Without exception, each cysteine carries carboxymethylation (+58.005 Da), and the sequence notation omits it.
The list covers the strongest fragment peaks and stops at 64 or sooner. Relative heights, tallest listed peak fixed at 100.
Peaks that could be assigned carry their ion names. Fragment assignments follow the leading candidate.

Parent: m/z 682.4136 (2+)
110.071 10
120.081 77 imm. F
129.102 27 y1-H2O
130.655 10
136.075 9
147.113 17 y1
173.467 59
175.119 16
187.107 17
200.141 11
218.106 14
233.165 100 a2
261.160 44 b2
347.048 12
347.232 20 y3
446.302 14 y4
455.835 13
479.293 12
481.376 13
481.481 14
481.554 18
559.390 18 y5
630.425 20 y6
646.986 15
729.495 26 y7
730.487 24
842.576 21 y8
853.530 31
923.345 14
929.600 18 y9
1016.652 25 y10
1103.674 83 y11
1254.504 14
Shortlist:
1. LFSSSLVAIVSLK 0.99
Mods: none; Monoisotopic mass: 1362.8123 Da; Explained intensity: 61%; Backbone bonds with an ion: 10 of 12; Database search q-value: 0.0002; Organism: Homo sapiens; Measured neutral mass: 1362.813 Da; Order not fixed by the main ion series: L1-F2, S11-L12

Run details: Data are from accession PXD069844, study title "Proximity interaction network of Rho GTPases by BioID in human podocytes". Sample source (organism): Homo sapiens. BioID proximity labelling in immortalized human podocytes with BirA-tagged RhoA, Rac1 and Cdc42 baits. Baits cover wild-type, nucleotide-free and constitutively active forms to map interactors of each nucleotide state. Protein cleavage by trypsin. For these measurements the instrument was Orbitrap Fusion.